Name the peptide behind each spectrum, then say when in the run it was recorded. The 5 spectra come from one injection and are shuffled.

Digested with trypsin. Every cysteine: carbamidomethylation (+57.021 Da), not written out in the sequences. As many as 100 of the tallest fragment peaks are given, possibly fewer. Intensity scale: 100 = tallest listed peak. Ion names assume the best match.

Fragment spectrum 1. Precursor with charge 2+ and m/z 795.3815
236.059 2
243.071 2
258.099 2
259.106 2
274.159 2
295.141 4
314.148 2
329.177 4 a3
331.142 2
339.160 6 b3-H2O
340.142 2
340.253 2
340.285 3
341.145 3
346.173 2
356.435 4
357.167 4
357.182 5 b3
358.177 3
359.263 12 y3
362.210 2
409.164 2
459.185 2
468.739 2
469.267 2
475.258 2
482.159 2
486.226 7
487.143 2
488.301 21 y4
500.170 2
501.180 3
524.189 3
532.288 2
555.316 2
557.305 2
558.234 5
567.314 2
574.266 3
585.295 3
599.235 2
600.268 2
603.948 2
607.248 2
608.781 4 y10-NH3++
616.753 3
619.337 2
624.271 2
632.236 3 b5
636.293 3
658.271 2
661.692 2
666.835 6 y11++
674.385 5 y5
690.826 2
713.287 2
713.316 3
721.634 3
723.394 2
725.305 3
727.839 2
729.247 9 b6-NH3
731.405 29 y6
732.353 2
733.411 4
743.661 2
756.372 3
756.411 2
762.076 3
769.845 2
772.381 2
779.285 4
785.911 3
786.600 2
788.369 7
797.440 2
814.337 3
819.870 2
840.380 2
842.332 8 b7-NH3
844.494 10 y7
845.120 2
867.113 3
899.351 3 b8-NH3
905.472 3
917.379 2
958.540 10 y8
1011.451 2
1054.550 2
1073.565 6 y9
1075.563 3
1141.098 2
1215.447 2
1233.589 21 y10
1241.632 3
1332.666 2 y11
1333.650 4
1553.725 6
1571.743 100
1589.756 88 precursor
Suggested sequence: QEVCDNLGWELVK [0.99]
Recorded at 55.8 min

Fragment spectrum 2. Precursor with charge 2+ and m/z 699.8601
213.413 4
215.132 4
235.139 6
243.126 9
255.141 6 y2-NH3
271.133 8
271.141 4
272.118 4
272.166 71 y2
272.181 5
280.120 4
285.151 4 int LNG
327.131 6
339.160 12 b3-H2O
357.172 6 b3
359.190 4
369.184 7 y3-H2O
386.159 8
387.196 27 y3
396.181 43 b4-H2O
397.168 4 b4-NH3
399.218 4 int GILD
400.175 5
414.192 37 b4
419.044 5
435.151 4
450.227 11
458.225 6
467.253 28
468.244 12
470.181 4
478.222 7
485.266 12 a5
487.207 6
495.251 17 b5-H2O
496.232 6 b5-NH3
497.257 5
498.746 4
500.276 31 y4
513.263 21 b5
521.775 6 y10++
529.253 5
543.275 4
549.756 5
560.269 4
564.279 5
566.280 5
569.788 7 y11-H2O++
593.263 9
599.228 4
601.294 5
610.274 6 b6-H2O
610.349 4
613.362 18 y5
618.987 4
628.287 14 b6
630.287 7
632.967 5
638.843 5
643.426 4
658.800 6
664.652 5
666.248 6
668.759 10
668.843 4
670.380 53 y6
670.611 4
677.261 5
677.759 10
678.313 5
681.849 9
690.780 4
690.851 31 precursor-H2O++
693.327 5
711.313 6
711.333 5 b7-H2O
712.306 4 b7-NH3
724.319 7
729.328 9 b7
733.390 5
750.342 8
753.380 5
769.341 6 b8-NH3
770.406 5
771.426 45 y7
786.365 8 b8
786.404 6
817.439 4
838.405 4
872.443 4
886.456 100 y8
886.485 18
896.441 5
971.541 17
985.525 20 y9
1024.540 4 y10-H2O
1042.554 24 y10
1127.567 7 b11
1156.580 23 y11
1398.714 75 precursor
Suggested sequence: ELNGVDTGILDPR [0.99]
Recorded at 47.2 min

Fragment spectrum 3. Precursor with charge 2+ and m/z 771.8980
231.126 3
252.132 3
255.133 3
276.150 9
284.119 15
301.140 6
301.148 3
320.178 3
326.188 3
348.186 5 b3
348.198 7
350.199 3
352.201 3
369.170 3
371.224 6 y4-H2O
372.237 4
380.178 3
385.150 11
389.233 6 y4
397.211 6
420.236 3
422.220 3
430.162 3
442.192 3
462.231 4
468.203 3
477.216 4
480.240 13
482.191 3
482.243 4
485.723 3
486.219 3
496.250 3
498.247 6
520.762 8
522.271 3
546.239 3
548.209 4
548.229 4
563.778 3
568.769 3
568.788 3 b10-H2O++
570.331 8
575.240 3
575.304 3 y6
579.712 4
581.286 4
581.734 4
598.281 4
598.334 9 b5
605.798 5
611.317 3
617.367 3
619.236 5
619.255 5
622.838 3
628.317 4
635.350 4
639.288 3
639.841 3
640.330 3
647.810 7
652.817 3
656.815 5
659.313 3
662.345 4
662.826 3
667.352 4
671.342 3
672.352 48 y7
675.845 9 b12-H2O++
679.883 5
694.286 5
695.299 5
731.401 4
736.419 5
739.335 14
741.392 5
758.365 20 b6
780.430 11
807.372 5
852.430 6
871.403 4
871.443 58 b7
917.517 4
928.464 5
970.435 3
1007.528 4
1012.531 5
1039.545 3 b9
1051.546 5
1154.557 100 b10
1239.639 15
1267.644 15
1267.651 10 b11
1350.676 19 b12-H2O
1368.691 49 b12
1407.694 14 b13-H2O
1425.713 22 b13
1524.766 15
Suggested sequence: ALYLHCLPADITGV [0.99]
Recorded at 67.2 min

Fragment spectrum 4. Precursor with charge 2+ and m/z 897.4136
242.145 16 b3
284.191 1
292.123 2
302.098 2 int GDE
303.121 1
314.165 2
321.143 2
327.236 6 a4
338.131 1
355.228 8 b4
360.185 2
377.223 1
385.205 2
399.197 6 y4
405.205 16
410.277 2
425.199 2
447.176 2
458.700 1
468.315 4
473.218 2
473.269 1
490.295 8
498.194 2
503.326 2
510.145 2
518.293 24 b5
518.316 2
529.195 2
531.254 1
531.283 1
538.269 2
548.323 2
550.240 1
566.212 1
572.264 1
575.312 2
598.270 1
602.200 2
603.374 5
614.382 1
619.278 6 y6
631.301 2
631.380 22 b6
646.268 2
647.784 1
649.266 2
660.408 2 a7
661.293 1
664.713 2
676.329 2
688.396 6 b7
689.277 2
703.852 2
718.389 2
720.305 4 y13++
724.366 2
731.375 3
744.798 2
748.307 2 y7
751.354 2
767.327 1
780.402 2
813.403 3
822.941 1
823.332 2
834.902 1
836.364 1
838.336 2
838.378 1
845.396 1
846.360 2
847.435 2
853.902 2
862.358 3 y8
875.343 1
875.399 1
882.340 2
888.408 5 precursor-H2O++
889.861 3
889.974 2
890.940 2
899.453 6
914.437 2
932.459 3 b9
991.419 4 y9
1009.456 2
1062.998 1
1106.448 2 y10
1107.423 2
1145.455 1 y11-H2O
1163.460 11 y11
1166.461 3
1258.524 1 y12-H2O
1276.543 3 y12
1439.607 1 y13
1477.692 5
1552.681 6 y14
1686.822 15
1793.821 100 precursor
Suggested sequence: IGAIYIGDENEGYTAAH [0.99]
Recorded at 45.1 min

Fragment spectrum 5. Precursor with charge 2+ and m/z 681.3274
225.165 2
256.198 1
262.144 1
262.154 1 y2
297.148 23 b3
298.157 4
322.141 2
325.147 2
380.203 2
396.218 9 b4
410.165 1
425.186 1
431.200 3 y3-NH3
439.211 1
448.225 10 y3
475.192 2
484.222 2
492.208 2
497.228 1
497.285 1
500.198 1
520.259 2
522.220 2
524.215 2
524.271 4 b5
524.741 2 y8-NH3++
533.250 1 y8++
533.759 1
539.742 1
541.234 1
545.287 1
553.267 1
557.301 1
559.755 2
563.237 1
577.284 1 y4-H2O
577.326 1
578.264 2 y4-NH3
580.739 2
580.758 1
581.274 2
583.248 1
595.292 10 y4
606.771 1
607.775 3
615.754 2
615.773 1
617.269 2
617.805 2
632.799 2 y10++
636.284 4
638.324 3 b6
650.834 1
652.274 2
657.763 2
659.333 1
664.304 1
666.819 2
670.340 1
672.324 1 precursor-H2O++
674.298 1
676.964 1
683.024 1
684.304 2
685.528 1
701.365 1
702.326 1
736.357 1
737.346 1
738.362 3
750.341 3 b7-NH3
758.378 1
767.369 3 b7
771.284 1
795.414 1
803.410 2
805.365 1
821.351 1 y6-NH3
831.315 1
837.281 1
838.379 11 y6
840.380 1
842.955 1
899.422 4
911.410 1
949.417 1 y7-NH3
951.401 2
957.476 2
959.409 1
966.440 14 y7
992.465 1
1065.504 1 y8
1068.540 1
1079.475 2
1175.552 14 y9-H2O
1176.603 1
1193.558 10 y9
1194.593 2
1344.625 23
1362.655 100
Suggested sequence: PAQVQNEFWSR [0.99]
Recorded at 32.1 min